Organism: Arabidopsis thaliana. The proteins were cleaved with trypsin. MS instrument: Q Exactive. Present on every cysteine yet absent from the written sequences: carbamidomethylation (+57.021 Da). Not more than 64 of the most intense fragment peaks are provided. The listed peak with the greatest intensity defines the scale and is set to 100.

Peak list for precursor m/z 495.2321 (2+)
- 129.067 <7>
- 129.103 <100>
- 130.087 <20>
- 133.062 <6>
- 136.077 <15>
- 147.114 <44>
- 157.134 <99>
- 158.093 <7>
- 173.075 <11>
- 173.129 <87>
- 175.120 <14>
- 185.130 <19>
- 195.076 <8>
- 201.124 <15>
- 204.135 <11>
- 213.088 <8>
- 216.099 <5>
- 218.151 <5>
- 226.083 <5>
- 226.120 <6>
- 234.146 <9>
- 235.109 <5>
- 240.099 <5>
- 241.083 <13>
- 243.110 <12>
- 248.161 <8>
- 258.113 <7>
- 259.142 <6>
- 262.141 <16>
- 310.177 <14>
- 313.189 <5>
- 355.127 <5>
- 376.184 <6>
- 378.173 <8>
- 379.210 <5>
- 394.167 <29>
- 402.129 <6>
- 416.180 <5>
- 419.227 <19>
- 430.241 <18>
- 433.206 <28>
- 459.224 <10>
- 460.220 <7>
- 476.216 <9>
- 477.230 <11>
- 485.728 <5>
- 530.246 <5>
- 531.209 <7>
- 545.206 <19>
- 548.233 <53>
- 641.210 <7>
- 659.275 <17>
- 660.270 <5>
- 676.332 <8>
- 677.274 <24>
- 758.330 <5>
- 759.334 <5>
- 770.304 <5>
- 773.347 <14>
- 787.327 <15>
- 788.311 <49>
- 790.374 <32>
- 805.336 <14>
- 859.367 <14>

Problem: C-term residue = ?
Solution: K, lysine.

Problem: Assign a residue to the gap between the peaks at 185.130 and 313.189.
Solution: Delta = 128.059; match: glutamine (Q) (residue mass 128.059).

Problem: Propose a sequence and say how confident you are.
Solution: AIQEN[+0.9840]GNDK 99%

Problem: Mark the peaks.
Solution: [(129.103, "y1-H2O"), (130.087, "y1-NH3"), (147.114, "y1"), (157.134, "a2"), (185.130, "b2"), (262.141, "y2"), (313.189, "b3"), (376.184, "y3"), (394.167, "y7-H2O^2+"), (402.129, "internal N[+0.9840]GND"), (416.180, "y4-NH3"), (433.206, "y4"), (531.209, "y5-NH3"), (548.233, "y5"), (677.274, "y6"), (787.327, "y7-H2O"), (788.311, "y7-NH3"), (805.336, "y7")]

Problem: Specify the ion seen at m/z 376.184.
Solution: Peak at m/z 376.184, assigned y3: the last 3 residues (NDK), charge 1+.